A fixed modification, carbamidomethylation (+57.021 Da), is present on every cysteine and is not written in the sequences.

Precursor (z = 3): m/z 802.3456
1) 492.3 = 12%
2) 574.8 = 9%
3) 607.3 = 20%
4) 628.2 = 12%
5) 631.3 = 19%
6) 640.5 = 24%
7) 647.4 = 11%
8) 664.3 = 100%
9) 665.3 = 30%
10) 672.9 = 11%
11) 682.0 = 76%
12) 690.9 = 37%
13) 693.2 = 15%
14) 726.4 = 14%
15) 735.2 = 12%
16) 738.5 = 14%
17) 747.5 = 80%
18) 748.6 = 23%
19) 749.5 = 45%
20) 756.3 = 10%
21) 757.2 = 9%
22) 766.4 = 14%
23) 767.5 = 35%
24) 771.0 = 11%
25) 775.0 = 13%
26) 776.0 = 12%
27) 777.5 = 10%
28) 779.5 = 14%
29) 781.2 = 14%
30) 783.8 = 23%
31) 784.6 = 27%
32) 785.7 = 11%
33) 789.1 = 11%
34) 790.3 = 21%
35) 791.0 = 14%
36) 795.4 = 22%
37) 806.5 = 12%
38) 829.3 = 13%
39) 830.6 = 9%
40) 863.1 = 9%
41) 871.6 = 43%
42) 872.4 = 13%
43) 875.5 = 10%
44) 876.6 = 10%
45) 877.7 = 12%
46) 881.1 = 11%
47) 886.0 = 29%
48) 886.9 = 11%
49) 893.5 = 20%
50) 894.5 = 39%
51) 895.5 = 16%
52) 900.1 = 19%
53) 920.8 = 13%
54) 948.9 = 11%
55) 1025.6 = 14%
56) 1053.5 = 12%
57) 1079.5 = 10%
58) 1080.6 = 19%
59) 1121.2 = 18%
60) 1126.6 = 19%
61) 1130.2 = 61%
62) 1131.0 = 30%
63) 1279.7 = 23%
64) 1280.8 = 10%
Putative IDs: {"CTDQSTSIDASLTMVMGDDMVK": "probable, 90%"}
Chemical formula: C95H161N25O39S4
Error: -4.8 ppm
Matched intensity: 51%
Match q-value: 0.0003
Source protein: Glyceraldehyde-3-phosphate dehydrogenase A, chloroplastic (GAPA, P50362)
Position in protein: 325-346
Organism: Chlamydomonas reinhardtii
Residues the ladder does not order: C1-T6, S7-I8, D9-A10, S11-L12, D19-M20
Assignments:
1) 492.3 = 12% "y4"
2) 574.8 = 9% "n/a"
3) 607.3 = 20% "y5"
4) 628.2 = 12% "n/a"
5) 631.3 = 19% "n/a"
6) 640.5 = 24% "b12^2"
7) 647.4 = 11% "n/a"
8) 664.3 = 100% "y6"
9) 665.3 = 30% "y6 iso1"
10) 672.9 = 11% "n/a"
11) 682.0 = 76% "b13-H2O^2"
12) 690.9 = 37% "b13^2"
13) 693.2 = 15% "b6"
14) 726.4 = 14% "n/a"
15) 735.2 = 12% "n/a"
16) 738.5 = 14% "n/a"
17) 747.5 = 80% "b14-H2O^2"
18) 748.6 = 23% "n/a"
19) 749.5 = 45% "n/a"
20) 756.3 = 10% "n/a"
21) 757.2 = 9% "n/a"
22) 766.4 = 14% "n/a"
23) 767.5 = 35% "n/a"
24) 771.0 = 11% "n/a"
25) 775.0 = 13% "n/a"
26) 776.0 = 12% "n/a"
27) 777.5 = 10% "n/a"
28) 779.5 = 14% "n/a"
29) 781.2 = 14% "n/a"
30) 783.8 = 23% "n/a"
31) 784.6 = 27% "n/a"
32) 785.7 = 11% "n/a"
33) 789.1 = 11% "n/a"
34) 790.3 = 21% "n/a"
35) 791.0 = 14% "n/a"
36) 795.4 = 22% "y7"
37) 806.5 = 12% "n/a"
38) 829.3 = 13% "n/a"
39) 830.6 = 9% "n/a"
40) 863.1 = 9% "n/a"
41) 871.6 = 43% "b16^2"
42) 872.4 = 13% "n/a"
43) 875.5 = 10% "n/a"
44) 876.6 = 10% "n/a"
45) 877.7 = 12% "n/a"
46) 881.1 = 11% "n/a"
47) 886.0 = 29% "n/a"
48) 886.9 = 11% "n/a"
49) 893.5 = 20% "b8"
50) 894.5 = 39% "y8"
51) 895.5 = 16% "y8 iso1"
52) 900.1 = 19% "b17^2"
53) 920.8 = 13% "n/a"
54) 948.9 = 11% "n/a"
55) 1025.6 = 14% "y9"
56) 1053.5 = 12% "n/a"
57) 1079.5 = 10% "b10"
58) 1080.6 = 19% "b20^2"
59) 1121.2 = 18% "b21-H2O^2"
60) 1126.6 = 19% "y10"
61) 1130.2 = 61% "b21^2"
62) 1131.0 = 30% "n/a"
63) 1279.7 = 23% "n/a"
64) 1280.8 = 10% "n/a"

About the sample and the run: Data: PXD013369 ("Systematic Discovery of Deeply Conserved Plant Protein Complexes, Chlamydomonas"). The material is from Chlamydomonas reinhardtii. Digestion was done with trypsin. The fragment scans are low resolution (about ±0.5 m/z).